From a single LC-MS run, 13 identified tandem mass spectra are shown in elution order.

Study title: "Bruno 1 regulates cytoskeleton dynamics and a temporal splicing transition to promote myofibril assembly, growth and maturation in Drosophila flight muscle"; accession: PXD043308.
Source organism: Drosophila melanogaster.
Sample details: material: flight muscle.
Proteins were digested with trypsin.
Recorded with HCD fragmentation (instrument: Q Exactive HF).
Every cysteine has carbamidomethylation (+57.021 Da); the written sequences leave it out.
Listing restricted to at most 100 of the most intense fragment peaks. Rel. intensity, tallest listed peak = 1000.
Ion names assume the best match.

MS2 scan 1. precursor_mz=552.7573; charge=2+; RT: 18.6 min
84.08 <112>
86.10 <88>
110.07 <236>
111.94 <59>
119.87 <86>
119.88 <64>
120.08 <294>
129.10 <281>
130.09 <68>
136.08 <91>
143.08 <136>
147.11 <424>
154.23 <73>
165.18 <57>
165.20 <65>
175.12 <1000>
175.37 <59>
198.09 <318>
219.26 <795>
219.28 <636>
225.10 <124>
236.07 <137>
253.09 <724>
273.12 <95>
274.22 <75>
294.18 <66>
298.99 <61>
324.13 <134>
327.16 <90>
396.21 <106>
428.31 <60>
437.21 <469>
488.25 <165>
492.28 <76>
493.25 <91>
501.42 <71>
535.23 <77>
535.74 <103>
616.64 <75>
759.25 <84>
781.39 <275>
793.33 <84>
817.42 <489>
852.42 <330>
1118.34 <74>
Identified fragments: Imm-K-17 at 84.08, Imm-H at 110.07, Imm-F at 120.08, y1-18 at 129.10, y1-17 at 130.09, y1 at 147.11, a2 at 225.10, b2 at 253.09, NTG internal at 273.12, y2 at 294.18, b3 at 324.13, y7 at 781.39, b8-18 at 793.33, y8 at 852.42
Suggested sequence: DHANTGNTFK
Chance of being right: 0.90

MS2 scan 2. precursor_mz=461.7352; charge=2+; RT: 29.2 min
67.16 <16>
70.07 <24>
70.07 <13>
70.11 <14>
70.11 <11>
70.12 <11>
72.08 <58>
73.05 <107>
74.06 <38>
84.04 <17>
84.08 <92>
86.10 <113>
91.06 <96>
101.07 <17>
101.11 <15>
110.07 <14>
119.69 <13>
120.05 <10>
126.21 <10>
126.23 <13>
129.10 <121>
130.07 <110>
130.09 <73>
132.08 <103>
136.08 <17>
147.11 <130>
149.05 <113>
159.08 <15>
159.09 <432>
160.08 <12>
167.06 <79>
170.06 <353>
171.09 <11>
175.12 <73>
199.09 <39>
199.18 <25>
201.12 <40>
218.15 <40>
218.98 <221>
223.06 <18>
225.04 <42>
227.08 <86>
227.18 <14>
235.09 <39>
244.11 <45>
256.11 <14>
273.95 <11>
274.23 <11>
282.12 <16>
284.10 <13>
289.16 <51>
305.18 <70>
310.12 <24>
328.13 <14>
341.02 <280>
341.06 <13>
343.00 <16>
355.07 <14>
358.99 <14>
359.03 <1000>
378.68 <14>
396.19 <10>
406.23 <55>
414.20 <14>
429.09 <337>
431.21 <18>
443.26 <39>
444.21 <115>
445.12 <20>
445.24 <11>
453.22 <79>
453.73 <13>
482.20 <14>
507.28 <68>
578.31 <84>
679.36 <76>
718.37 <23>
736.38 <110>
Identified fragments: Imm-T at 74.06, Imm-K-17 at 84.08, Imm-K at 101.11, y1-18 at 129.10, y1-17 at 130.09, y1 at 147.11, Imm-W at 159.09, y2-17 at 201.12, y2 at 218.15, b2 at 244.11, y3 at 305.18, y4 at 406.23, parent-17^2 at 453.22, y5 at 507.28, y6 at 578.31, y7 at 679.36, y8-18 at 718.37, y8 at 736.38
Suggested sequence: WGTATTSAK
Chance of being right: 0.99

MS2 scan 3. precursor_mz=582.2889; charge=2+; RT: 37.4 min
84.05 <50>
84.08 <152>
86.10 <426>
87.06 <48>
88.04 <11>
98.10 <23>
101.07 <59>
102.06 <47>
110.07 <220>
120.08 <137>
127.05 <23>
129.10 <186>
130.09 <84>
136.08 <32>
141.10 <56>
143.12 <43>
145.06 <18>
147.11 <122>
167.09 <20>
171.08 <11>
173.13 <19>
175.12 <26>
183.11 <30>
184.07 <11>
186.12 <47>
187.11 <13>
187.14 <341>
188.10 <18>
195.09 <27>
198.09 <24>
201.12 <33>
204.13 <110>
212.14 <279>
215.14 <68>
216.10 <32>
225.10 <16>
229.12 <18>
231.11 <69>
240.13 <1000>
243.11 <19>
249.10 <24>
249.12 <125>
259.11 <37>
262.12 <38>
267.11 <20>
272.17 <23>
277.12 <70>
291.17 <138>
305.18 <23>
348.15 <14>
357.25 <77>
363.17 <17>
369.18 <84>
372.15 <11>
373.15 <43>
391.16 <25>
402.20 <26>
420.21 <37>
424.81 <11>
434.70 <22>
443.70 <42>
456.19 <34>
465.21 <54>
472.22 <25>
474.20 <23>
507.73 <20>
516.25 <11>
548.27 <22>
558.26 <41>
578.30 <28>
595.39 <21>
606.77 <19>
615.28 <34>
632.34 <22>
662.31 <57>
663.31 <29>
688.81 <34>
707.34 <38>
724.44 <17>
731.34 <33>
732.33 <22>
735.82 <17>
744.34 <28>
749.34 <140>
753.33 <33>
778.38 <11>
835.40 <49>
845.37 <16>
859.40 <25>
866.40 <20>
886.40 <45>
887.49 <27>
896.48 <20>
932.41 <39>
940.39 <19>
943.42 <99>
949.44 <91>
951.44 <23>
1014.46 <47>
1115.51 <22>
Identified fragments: Imm-E-18 at 84.05, Imm-K-17 at 84.08, Imm-L/I at 86.10, Imm-N at 87.06, Imm-E at 102.06, y1-18 at 129.10, y1-17 at 130.09, y1 at 147.11, a2 at 187.14, b2 at 215.14, NGA internal at 243.11, y3 at 305.18, b4-17 at 369.18, NGAE internal at 372.15, y4 at 465.21, AEIC internal at 474.20, y5 at 578.30, y6 at 707.34, y7 at 778.38, y8 at 835.40, b8 at 859.40, y9-17 at 932.41, y9 at 949.44
Suggested sequence: TLNGAEICGTK
Chance of being right: 0.98

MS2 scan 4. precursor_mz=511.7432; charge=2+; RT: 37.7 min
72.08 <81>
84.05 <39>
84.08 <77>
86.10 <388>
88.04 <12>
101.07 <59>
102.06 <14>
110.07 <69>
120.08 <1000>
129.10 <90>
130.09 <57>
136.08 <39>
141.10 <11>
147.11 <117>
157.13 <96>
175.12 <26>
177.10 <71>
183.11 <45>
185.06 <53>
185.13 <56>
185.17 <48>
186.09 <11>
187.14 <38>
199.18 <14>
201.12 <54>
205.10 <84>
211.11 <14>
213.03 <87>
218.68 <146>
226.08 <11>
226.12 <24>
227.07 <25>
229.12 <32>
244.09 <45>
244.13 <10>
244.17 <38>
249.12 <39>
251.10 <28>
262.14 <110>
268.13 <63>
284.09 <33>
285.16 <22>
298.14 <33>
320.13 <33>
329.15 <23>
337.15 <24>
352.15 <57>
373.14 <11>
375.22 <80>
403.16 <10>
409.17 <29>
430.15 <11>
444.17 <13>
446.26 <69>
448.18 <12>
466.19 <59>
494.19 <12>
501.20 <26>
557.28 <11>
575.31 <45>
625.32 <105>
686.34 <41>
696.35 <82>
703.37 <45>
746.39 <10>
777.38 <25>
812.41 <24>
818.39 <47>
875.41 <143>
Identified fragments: Imm-E-18 at 84.05, Imm-K-17 at 84.08, Imm-L/I at 86.10, Imm-D at 88.04, Imm-Q at 101.07, Imm-E at 102.06, Imm-F at 120.08, y1-18 at 129.10, y1-17 at 130.09, y1 at 147.11, AL-28 internal at 157.13, a2 at 177.10, AL internal at 185.13, LD-28 internal at 201.12, b2 at 205.10, LD internal at 229.12, DQ internal at 244.09, y2-18 at 244.13, y2 at 262.14, b3 at 320.13, QEA internal at 329.15, DQE internal at 373.14, y3 at 375.22, GDQE internal at 430.15, DQEA internal at 444.17, y4 at 446.26, b4 at 448.18, y5 at 575.31, y6-17 at 686.34, y6 at 703.37, y7 at 818.39, y8 at 875.41
Suggested sequence: FGDQEALDK
Chance of being right: 0.99

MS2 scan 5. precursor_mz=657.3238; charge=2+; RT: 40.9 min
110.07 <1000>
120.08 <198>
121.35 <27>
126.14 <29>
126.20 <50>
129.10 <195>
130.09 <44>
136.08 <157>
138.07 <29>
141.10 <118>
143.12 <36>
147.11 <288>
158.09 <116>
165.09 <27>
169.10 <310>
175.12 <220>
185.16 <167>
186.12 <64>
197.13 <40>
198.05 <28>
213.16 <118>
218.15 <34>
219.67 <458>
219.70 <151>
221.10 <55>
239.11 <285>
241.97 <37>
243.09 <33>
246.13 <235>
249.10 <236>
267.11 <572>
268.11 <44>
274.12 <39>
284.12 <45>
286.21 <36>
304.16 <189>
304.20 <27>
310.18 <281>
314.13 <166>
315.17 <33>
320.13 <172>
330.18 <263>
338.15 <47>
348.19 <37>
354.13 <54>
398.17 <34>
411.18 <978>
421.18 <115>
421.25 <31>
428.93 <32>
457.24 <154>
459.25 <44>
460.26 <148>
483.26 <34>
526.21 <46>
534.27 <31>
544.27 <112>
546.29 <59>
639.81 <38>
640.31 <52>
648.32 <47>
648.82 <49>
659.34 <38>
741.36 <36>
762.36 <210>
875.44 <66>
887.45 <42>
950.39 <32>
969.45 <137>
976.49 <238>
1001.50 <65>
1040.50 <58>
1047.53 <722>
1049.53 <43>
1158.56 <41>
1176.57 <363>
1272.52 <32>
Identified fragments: Imm-H at 110.07, y1-17 at 158.09, y1 at 175.12, a2 at 239.11, b2-18 at 249.10, b2 at 267.11, y2 at 304.16, b3-18 at 320.13, b3 at 338.15, b4-18 at 421.18, b5-18 at 534.27, y4 at 546.29, parent-18^2 at 648.32, parent-18^2+i at 648.82, y6 at 762.36, y7 at 875.44, y8 at 976.49, y9 at 1047.53, y10-18 at 1158.56, y10 at 1176.57
Suggested sequence: HEATISELEER
Chance of being right: 0.99

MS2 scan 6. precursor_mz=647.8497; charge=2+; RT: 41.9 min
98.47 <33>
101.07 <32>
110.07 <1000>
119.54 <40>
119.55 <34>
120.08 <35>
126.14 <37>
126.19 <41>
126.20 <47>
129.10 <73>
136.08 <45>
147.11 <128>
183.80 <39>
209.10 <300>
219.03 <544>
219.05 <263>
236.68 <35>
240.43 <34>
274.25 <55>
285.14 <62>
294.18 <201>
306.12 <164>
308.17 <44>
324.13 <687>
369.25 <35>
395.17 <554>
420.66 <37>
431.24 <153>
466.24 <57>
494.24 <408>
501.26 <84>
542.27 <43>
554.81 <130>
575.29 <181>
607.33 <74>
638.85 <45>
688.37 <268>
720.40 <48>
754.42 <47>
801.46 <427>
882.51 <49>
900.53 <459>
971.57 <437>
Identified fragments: Imm-H at 110.07, Imm-F at 120.08, y1-18 at 129.10, y1 at 147.11, AH internal at 209.10, HF internal at 285.14, y2 at 294.18, b3-18 at 306.12, HAV internal at 308.17, b3 at 324.13, b4 at 395.17, y3 at 431.24, a5 at 466.24, b5 at 494.24, b10^2 at 501.26, y10^2 at 554.81, y5 at 575.29, b6 at 607.33, parent-18^2 at 638.85, y6 at 688.37, b7 at 720.40, y7 at 801.46, y8 at 900.53, y9 at 971.57
Suggested sequence: DAHAVIIGSHFK
Chance of being right: 0.99

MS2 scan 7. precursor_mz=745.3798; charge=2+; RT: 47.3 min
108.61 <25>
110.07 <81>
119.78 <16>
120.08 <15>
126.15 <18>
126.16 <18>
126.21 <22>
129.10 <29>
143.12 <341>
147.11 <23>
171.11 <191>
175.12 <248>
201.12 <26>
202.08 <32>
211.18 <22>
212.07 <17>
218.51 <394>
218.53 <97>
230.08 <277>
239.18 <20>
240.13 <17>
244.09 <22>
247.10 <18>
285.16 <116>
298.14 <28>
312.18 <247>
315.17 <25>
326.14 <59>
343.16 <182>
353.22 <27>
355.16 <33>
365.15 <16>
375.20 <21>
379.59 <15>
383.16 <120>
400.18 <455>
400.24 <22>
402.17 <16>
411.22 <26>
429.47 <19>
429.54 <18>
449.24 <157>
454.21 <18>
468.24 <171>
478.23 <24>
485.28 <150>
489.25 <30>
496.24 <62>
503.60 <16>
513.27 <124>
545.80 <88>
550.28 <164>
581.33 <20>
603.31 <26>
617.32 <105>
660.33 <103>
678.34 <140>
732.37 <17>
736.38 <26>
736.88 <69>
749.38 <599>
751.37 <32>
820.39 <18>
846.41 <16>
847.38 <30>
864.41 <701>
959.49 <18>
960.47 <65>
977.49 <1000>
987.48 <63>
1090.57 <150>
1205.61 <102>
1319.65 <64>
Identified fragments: Imm-H at 110.07, a2 at 143.12, b2 at 171.11, y1 at 175.12, ND-28 internal at 202.08, ND internal at 230.08, b3 at 285.16, y2 at 312.18, LND internal at 343.16, y6^2 at 375.20, b4-17 at 383.16, b4 at 400.18, y3 at 449.24, a5 at 485.28, y8^2 at 489.25, b5-17 at 496.24, b5 at 513.27, y9^2 at 545.80, y4 at 550.28, y10^2 at 603.31, y11^2 at 660.33, y5 at 678.34, parent-18^2 at 736.38, parent-17^2 at 736.88, y6 at 749.38, y7-18 at 846.41, y7-17 at 847.38, y7 at 864.41, y8-18 at 959.49, y8-17 at 960.47, y8 at 977.49, y9 at 1090.57, y10 at 1205.61, y11 at 1319.65
Suggested sequence: GLNDILDAQTHHR
Chance of being right: 0.99

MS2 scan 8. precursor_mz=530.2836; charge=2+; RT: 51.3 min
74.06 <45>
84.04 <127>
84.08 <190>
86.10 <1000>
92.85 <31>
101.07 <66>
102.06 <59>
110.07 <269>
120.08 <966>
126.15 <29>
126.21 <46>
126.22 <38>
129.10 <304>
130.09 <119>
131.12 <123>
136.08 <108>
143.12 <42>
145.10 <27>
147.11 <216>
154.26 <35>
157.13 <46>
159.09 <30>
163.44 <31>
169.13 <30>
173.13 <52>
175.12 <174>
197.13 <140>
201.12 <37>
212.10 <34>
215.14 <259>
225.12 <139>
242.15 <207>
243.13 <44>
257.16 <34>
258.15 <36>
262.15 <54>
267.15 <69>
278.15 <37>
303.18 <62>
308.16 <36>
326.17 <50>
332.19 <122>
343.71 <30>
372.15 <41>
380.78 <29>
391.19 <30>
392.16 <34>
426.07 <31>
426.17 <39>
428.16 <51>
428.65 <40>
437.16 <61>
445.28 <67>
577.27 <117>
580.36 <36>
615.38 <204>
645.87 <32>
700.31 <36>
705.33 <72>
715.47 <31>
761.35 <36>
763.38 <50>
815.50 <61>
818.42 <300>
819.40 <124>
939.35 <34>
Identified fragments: Imm-E-18 at 84.04, Imm-L/I at 86.10, Imm-Q at 101.07, Imm-E at 102.06, Imm-W at 159.09, y1 at 175.12, b2-17 at 225.12, b2 at 242.15, y2 at 262.15, y3 at 391.19, y4 at 577.27, y5 at 705.33, y6 at 818.42
Suggested sequence: LQLQWESR
Chance of being right: 0.99

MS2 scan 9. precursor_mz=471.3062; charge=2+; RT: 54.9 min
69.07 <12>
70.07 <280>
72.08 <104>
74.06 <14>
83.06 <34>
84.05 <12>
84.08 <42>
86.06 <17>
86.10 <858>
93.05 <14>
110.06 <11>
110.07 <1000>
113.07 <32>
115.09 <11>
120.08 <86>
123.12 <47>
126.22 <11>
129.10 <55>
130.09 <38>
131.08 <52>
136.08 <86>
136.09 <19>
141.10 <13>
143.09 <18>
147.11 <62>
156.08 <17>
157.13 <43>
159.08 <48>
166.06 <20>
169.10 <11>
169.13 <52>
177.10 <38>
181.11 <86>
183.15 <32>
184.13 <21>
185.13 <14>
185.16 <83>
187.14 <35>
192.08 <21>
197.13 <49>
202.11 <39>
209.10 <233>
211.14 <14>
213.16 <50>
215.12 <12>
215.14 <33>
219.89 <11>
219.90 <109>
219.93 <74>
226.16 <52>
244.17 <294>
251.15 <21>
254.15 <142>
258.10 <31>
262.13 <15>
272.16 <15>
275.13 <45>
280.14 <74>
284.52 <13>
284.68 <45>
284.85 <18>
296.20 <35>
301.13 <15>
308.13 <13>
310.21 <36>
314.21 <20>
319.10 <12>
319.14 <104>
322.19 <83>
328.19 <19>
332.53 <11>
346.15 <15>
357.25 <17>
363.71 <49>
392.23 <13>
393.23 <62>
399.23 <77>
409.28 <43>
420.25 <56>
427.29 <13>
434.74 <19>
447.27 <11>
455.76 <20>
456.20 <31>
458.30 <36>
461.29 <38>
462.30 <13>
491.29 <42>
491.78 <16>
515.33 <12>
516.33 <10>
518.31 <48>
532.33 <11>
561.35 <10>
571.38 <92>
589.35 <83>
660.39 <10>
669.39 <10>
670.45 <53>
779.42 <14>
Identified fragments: Imm-P at 70.07, Imm-V at 72.08, Imm-T at 74.06, Imm-K-17 at 84.08, Imm-L/I at 86.10, y1-18 at 129.10, y1-17 at 130.09, a2 at 131.08, y1 at 147.11, b2 at 159.08, y2-18 at 226.16, y2 at 244.17, b3-18 at 254.15, b3 at 272.16, TLV-18 internal at 296.20, TLV internal at 314.21, y3 at 357.25, TLVI internal at 427.29, y4 at 458.30, parent-18^2 at 462.30, y5 at 571.38, y6 at 670.45
Suggested sequence: GTLVITIPK
Chance of being right: 0.99

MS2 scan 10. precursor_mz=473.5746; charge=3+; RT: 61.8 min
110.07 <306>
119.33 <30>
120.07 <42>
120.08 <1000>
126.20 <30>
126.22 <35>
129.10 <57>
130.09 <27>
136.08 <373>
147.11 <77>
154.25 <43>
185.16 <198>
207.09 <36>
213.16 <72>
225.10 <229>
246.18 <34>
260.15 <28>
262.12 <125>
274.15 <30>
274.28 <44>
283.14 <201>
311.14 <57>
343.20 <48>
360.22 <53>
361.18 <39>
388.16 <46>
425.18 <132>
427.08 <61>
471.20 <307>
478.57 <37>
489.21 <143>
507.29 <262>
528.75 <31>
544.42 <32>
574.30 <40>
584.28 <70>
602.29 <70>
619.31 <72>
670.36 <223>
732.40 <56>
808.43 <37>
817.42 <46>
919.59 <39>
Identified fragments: Imm-H at 110.07, Imm-F at 120.08, y1-18 at 129.10, y1-17 at 130.09, Imm-Y at 136.08, y1 at 147.11, b2-18 at 207.09, b2 at 225.10, y2 at 246.18, FN internal at 262.12, FY-28 internal at 283.14, FY internal at 311.14, y3-17 at 343.20, y3 at 360.22, b3 at 388.16, YFN internal at 425.18, b4-18 at 471.20, b4 at 489.21, y4 at 507.29, a5 at 574.30, b5-18 at 584.28, b5 at 602.29, y5 at 670.36, y6 at 817.42
Suggested sequence: HSYTLFYFNVK
Chance of being right: 0.99

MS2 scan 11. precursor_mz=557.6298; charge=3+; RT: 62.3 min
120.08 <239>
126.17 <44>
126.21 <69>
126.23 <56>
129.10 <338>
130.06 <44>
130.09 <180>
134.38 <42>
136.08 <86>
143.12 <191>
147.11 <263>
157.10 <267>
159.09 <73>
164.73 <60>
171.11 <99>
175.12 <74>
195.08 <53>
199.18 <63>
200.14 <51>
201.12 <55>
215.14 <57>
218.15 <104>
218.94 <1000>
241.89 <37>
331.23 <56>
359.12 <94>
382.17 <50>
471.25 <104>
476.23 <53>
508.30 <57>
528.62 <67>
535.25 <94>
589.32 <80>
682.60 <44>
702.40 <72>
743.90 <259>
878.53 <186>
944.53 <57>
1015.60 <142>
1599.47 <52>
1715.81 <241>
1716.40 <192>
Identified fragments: y1-18 at 129.10, y1-17 at 130.09, Imm-Y at 136.08, y1 at 147.11, a2 at 157.10, y2-18 at 200.14, y2-17 at 201.12, y2 at 218.15, y3 at 331.23, DDQ internal at 359.12, y9^2 at 508.30, y14^3 at 528.62, y13^2 at 743.90, y8 at 878.53
Suggested sequence: SPDDQIHGLTYLLAK
Chance of being right: 0.90

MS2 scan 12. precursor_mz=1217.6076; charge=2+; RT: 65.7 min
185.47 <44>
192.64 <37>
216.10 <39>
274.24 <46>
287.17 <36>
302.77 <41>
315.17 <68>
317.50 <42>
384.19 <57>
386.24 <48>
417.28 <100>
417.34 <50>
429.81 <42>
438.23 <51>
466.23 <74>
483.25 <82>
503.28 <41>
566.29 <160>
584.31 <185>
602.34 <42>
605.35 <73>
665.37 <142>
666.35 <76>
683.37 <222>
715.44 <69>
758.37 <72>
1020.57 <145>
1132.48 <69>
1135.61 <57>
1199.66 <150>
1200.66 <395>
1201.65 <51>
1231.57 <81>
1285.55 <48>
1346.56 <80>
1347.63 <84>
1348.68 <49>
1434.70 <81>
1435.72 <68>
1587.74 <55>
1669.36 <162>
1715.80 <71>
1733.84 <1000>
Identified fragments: b3 at 216.10, a4 at 287.17, b4 at 315.17, y4 at 503.28, b7-18 at 584.31, y5 at 602.34, b8-18 at 683.37, y6 at 715.44, y9 at 1020.57, y10 at 1135.61, y13 at 1434.70, y16-18 at 1715.80, y16 at 1733.84
Suggested sequence: GTGVVTSVPSDSPDDYAALVDLQK
Chance of being right: 0.90

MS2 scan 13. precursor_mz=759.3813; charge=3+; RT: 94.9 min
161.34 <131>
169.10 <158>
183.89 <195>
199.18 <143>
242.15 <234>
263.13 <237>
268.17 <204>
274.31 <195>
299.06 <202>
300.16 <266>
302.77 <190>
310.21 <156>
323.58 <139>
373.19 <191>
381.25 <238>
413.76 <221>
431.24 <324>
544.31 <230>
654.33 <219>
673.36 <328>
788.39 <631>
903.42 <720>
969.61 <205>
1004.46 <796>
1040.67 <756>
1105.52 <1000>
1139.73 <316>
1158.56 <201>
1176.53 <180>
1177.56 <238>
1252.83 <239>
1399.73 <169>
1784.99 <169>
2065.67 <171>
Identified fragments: LQ internal at 242.15, b3 at 300.16, LQM internal at 373.19, y3 at 431.24, y4 at 544.31, b6-18 at 654.33, y5 at 673.36, y6 at 788.39, y7 at 903.42, y8 at 1004.46, y9 at 1105.52, y10-18 at 1158.56, y10 at 1176.53
Suggested sequence: EGILQMILAMATTDDELQQR
Chance of being right: 0.90